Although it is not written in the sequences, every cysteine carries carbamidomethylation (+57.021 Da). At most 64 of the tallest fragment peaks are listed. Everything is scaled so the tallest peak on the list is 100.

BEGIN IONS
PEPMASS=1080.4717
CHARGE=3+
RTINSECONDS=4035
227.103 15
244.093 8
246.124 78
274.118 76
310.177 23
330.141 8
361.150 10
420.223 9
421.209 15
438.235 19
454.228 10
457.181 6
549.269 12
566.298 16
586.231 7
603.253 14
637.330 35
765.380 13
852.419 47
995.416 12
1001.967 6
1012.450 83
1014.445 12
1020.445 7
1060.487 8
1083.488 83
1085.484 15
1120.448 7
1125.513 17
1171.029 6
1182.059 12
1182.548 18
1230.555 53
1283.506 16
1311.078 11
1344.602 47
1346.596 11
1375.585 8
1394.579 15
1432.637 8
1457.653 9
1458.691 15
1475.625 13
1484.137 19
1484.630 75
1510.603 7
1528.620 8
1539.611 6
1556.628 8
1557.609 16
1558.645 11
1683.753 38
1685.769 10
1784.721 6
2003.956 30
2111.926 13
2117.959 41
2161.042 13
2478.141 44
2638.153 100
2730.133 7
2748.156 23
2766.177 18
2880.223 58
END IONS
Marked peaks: y2+ 310.18 | y3+ 438.24 | y4+ 566.30 | y5+ 637.33 | y6+ 765.38 | y7+ 852.42 | y8+ 1012.45 | y9+ 1083.49 | y10+ 1230.56 | y11+ 1344.60 | y14+ 1683.75 | y16++ 1001.97 | y17+ 2117.96 | b2+ 274.12 | b3+ 361.15 | b5+ 603.25 | b12+ 1556.63 | y3-H2O+ 420.22 | y3-NH3+ 421.21 | y4-NH3+ 549.27 | y8-NH3+ 995.42 | y22-NH3+ 2748.16 | b4-H2O+ 457.18 | b5-NH3+ 586.23 | b12-NH3+ 1539.61 | a2+ 246.12 | a12+ 1528.62 | int PE 227.10 | int SNQ 330.14 | int PELN 454.23
Putative peptide: SWSNQCDLMDRYPELNFACSQAQQYK
How sure: high
Runners-up: none
PTMs: only the fixed ones | Error: +0.8 ppm | Share of listed intensity explained: 56% | Cleavages seen: 16 of 25 | Source protein: Alpha-mannosidase (SMACR_00353, A0A8S8ZHH8) | Protein's organism: Sordaria macrospora | Precursor neutral mass: 3238.393 Da | Order not shown by the fragments: S1-W2, N4-Q5, C6-M9, R11-Y12, P13-L15, Y25-K26

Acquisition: The analysed material came from Sordaria macrospora. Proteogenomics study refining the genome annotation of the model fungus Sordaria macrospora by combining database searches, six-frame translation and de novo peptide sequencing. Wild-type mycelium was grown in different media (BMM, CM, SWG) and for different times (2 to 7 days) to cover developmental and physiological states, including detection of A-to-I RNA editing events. Recorded for this sample: strain: R19027 (wild type); genotype: wild type; genome: PRJNA391581; material: mycelium; time: 7 days; medium: BMM liquid medium; method: trypsin digestion, pH 8. Proteolysis: trypsin.